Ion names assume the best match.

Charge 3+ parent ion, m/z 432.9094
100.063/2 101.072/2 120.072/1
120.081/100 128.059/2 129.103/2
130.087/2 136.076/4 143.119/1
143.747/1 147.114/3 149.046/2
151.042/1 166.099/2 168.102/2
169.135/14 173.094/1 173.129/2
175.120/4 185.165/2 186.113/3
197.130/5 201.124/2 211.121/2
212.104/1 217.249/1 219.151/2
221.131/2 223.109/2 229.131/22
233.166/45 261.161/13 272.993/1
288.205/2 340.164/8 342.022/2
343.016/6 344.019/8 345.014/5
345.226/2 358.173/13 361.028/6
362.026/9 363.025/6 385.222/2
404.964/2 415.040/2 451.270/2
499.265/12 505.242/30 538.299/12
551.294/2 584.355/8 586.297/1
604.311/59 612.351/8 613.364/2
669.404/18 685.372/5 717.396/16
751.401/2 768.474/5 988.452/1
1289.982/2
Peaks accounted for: 175.120 (y1 +R); 288.205 (y2 +I); 451.270 (y3 +Y); 538.299 (y4 +S); 685.372 (y5 +F); 385.222 (b3 +RVE); 499.265 (b4 +N); 612.351 (b5 +L); 584.355 (a5); 120.081 (imm F); 136.076 (imm Y)
First choice: RVENLFSYIR
P(correct): 99%
Next best: nothing close
Chemical formula: C59H93N17O16 | Calculated mass: 1295.6986 Da | Precursor mass error: +6.0 ppm | Bonds covered: 7 of 9 | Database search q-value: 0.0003 | Organism: Saccharomyces cerevisiae | Residues the ladder does not order: R1-E3

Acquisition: Sample origin: Saccharomyces cerevisiae. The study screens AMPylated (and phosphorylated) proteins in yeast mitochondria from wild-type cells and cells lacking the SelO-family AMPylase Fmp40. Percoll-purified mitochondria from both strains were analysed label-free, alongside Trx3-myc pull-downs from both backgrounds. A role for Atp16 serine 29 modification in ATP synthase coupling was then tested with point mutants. The peptides result from digestion with trypsin. Fragmentation was carried out by HCD.